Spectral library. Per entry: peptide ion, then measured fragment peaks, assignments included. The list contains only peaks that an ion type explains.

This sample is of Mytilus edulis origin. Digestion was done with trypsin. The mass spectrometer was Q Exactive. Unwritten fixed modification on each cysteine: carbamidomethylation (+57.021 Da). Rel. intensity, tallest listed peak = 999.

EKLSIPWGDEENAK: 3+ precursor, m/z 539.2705
129.102 519 y(1)-H2O
130.086 91 y(1)-NH3
147.112 137 y(1)
159.091 696 imm W
201.123 179 y(2)-NH3
218.149 104 y(2)
240.133 120 b(2)-H2O
258.144 154 b(2)
332.193 166 y(3)
353.217 169 b(3)-H2O
371.227 112 b(3)
440.245 152 b(4)-H2O
458.259 94 b(4)
461.235 127 y(4)
523.233 182 y(9)++
553.333 177 b(5)-H2O
571.344 110 b(5)
590.275 306 y(5)
762.324 999 y(7)
948.402 399 y(8)
Conf.: near certain, 99%

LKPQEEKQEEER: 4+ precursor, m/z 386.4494
175.119 646 y(1)
304.162 838 y(2)
336.649 178 y(5)-H2O++
355.161 247 PQE internal
409.704 196 y(6)++
415.193 224 y(3)-H2O
433.204 591 y(3)
434.537 275 y(10)+++
465.218 121 y(7)-H2O++
477.235 323 y(11)+++
484.203 237 PQEE internal
529.743 245 y(8)-H2O++
544.235 272 y(4)-H2O
562.247 999 y(4)
593.770 314 y(9)-H2O++
594.266 777 y(9)-NH3++
612.300 250 PQEEK internal
642.792 310 y(10)-NH3++
651.303 624 y(10)++
672.291 181 y(5)-H2O
673.277 567 y(5)-NH3
690.305 791 y(5)
818.401 263 y(6)
947.445 178 y(7)
1076.487 282 y(8)
Conf.: near certain, 99%

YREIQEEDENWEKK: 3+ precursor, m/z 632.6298
136.075 310 imm Y
147.112 285 y(1)
159.091 370 imm W
217.081 102 ED-CO internal
245.076 231 ED internal
275.207 392 y(2)
301.127 94 NW internal
303.143 353 b(2)-NH3
320.170 213 b(2)
345.681 96 b(5)++
359.117 110 DEN internal
386.237 115 y(3)-H2O
404.247 179 y(3)
408.203 148 y(6)-H2O++
421.216 224 a(3)
432.184 99 b(3)-NH3
449.212 726 b(3)
534.303 433 a(4)
562.297 999 b(4)
590.328 250 y(4)
662.364 232 a(5)
690.355 833 b(5)
704.370 275 y(5)
791.400 301 a(6)
802.370 131 b(6)-NH3
815.404 129 y(6)-H2O
816.391 120 y(6)-NH3
819.397 622 b(6)
833.413 252 y(6)
931.414 184 b(7)-NH3
948.440 594 b(7)
1059.463 114 y(8)-H2O
1063.467 346 b(8)
1077.471 181 y(8)
1192.509 109 b(9)
1206.526 190 y(9)
1306.543 122 b(10)
Conf.: near certain, 99%

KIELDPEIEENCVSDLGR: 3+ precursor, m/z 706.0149
158.092 49 y(1)-NH3
175.118 114 y(1)
199.107 78 PE-CO internal
213.086 59 DP internal
215.138 80 IE-CO internal
226.081 87 EN-H2O internal
227.102 184 PE internal
232.139 154 y(2)
241.081 83 EE-H2O internal
243.133 100 IE internal
244.092 128 EN internal
259.091 60 EE internal
328.197 49 y(3)-NH3
340.187 87 b(6)-NH3++
342.127 105 DPE internal
345.224 607 y(3)
371.227 68 b(3)
455.210 50 ELDP internal
460.250 128 y(4)
469.226 53 PEIE internal
484.313 76 b(4)
547.282 999 y(5)
581.326 77 b(5)-H2O
582.316 28 b(5)-NH3
599.339 487 b(5)
646.350 567 y(6)
712.314 28 PEIEEN internal
806.381 339 y(7)
825.433 710 b(7)
903.388 90 y(8)-NH3
910.516 57 a(8)
920.420 402 y(8)
938.518 287 b(8)
1031.461 47 y(9)-H2O
1032.439 143 y(9)-NH3
1049.466 217 y(9)
1067.565 162 b(9)
1161.482 119 y(10)-NH3
1178.514 188 y(10)
1274.576 29 y(11)-NH3
Conf.: near certain, 99%

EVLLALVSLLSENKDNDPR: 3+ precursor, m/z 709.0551
157.134 23 LA-CO internal
175.119 121 y(1)
185.129 58 LA internal
185.165 35 VL-CO internal
199.181 53 LL-CO internal
201.124 235 a(2)
211.107 22 b(2)-H2O
213.160 37 VL internal
217.082 16 SE internal
227.176 54 LL internal
229.119 151 b(2)
255.145 42 y(2)-NH3
272.172 999 y(2)
284.197 15 ALV internal
298.213 64 LLA internal
324.193 84 b(3)-H2O
342.203 64 b(3)
437.277 57 b(4)-H2O
501.241 14 y(4)
508.313 54 b(5)-H2O
694.348 36 y(12)++
743.882 22 y(13)++
800.422 16 y(14)++
835.942 57 y(15)++
858.415 21 y(7)
892.474 18 y(16)++
987.455 16 y(8)
1074.483 143 y(9)
1187.565 99 y(10)
1300.660 15 y(11)
1387.689 110 y(12)
Conf.: near certain, 99%

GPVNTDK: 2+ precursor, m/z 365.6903
70.066 999 imm P
72.081 230 imm V
74.061 24 imm T
84.081 327 imm K-NH3
127.087 820 a(2)
129.102 227 y(1)-H2O
130.086 125 y(1)-NH3
147.113 224 y(1)
155.082 692 b(2)
169.134 132 PV-CO internal
197.128 33 PV internal
198.088 18 NT-H2O internal
214.119 24 VN internal
216.098 71 NT internal
226.156 65 a(3)
244.128 23 y(2)-H2O
254.149 28 b(3)
262.140 175 y(2)
337.180 282 y(6)++
345.177 20 y(3)-H2O
363.188 215 y(3)
459.220 63 y(4)-H2O
460.204 74 y(4)-NH3
477.231 366 y(4)
558.286 26 y(5)-H2O
576.299 496 y(5)
Conf.: near certain, 99%